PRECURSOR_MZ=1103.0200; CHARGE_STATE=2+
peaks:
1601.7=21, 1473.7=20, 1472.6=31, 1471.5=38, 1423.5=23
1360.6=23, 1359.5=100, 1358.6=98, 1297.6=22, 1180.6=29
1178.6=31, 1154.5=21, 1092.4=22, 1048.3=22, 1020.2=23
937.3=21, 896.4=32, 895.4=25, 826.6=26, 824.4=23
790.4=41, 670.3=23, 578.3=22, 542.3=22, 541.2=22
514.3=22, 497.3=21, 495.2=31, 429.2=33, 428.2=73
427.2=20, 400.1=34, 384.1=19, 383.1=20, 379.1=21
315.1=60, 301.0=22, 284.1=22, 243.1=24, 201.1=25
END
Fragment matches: [(315.1, "b4"), (379.1, "y3"), (400.1, "a5"), (428.2, "b5"), (541.2, "b6"), (578.3, "y5"), (670.3, "b7")]
Peptide candidates:
  AGADLIEIGNYEAFYAQGM[Oxidation]R (good)
Mods: oxidation on M19; Molecular formula: C97H145N25O32S; Theoretical neutral mass: 2204.0208 Da; Backbone bonds with an ion: 6 of 19; From protein: DUF561 domain-containing protein (Tery_4571, Q10W27); Location: 82-101; Organism: Trichodesmium erythraeum; Observed mass: 2204.025 Da

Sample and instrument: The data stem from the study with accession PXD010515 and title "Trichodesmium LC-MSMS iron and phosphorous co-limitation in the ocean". The analysed material came from Trichodesmium erythraeum IMS101. Conditions of this sample: strain: IMS101. For digestion, trypsin was used. Acquired on Orbitrap Fusion. Fragment tolerance: 0.5 m/z.